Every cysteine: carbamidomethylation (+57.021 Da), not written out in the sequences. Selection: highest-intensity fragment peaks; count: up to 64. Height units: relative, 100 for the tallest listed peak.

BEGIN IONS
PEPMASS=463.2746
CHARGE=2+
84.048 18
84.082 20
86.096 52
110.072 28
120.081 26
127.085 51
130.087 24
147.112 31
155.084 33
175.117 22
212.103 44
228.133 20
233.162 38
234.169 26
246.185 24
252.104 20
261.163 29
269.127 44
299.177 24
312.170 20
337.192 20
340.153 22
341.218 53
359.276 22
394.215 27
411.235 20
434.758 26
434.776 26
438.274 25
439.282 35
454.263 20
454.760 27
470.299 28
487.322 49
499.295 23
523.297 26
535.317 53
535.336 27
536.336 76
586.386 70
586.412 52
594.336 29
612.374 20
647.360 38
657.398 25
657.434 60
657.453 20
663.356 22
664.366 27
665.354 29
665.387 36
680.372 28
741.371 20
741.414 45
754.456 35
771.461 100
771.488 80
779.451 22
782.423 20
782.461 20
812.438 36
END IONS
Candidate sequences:
- GPNAVQLVK, 0.99
Theoretical neutral mass: 924.5393 Da
Mass error: -5.0 ppm
Bonds covered: 7 of 8
Protein: E3 ubiquitin-protein ligase HUWE1 (HUWE1, Q7Z6Z7)
Species: Homo sapiens
Order not shown by the fragments: Q6-L7
Fragment annotation: 86.096 is L/I immonium, 127.085 is a2, 130.087 is y1-NH3, 147.112 is y1, 155.084 is b2, 246.185 is y2, 269.127 is b3, 341.218 is int(VQL), 434.758 is y8++, 454.263 is parent-H2O++, 454.760 is parent-NH3++, 470.299 is y4-NH3, 487.322 is y4, 586.386 is y5, 657.434 is y6, 663.356 is b7-NH3, 680.372 is b7, 754.456 is y7-NH3, 771.461 is y7, 779.451 is b8

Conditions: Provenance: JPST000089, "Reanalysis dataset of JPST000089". Organism: Homo sapiens. Conditions of this sample: strain: TIG-120; material: dermal fibroblast cells. Peptides were produced with trypsin as the protease. Instrument = TripleTOF 5600.